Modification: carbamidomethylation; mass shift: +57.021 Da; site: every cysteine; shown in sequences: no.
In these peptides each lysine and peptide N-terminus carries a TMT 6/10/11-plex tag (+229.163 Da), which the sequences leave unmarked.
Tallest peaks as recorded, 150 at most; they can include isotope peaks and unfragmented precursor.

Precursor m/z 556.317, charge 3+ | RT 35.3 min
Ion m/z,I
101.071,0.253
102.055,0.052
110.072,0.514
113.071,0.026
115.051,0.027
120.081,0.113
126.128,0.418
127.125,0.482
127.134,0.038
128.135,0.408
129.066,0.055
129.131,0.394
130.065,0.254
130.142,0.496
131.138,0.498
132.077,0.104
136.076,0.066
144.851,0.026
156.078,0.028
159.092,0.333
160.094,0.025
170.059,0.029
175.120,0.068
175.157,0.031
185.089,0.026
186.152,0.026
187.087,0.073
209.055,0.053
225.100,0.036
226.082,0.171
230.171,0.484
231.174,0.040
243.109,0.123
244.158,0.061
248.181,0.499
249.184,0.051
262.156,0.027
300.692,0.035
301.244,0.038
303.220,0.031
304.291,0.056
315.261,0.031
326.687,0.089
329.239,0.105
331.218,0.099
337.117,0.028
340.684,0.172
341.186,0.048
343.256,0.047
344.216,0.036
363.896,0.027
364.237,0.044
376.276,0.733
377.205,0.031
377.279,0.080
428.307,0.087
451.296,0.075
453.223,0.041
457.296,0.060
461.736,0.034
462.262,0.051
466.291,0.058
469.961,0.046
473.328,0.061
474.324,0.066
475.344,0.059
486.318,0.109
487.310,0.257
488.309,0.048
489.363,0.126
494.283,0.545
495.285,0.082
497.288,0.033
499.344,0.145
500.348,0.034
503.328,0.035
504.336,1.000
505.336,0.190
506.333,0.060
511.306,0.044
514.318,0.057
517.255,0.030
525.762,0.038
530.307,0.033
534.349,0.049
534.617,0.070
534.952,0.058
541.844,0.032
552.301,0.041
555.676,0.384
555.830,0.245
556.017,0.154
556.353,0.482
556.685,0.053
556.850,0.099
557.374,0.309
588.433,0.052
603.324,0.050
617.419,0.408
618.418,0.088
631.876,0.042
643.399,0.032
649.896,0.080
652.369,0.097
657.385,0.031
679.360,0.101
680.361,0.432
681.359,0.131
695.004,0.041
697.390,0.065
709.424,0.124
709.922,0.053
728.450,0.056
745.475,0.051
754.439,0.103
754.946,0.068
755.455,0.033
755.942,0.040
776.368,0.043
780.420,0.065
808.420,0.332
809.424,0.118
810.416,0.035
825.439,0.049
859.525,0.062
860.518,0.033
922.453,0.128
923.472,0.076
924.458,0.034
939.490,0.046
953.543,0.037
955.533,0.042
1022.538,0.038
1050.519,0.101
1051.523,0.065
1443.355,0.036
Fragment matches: 376.276 y1 +K, 504.336 y2 +Q, 617.419 y3 +I, 745.475 y4 +Q, 859.525 y5 +N, 331.218 b1 +T, 494.283 b2 +Y, 680.361 b3 +W, 808.420 b4 +Q, 1050.519 b6 +NQ, 487.310 y2-NH3, 244.158 y2-NH3 2+, 728.450 y4-NH3, 303.220 a1, 466.291 a2, 652.369 a3, 780.420 a4, 243.109 internal-QN, 101.071 immonium Q, 136.076 immonium Y, 159.092 immonium W, 230.171 cleaved tag, 126.128 reporter, 127.125 reporter, 127.134 reporter, 128.135 reporter, 129.131 reporter, 130.142 reporter, 131.138 reporter, 160.094 immonium W iso1, 231.174 cleaved tag iso1, 377.279 y1 iso1, 488.309 y2-NH3 iso1, 495.285 b2 iso1, 505.336 y2 iso1, 618.418 y3 iso1, 681.359 b3 iso1, 809.424 b4 iso1, 1051.523 b6 iso1
Peptide candidates:
1. TYWQNQIQK (very high)
PTMs: only the fixed ones
Calculated mass: 1665.9244 Da
Bonds covered: 8 of 8
Measured neutral mass: 1665.929 Da

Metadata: Taxon: Rattus norvegicus. Experimental condition: material: adenohypophysis; multiplexed conditions: negative control and GnRH (gonadorelin) treated. Proteolysis: trypsin. How were the spectra acquired? On Q Exactive HF, using HCD.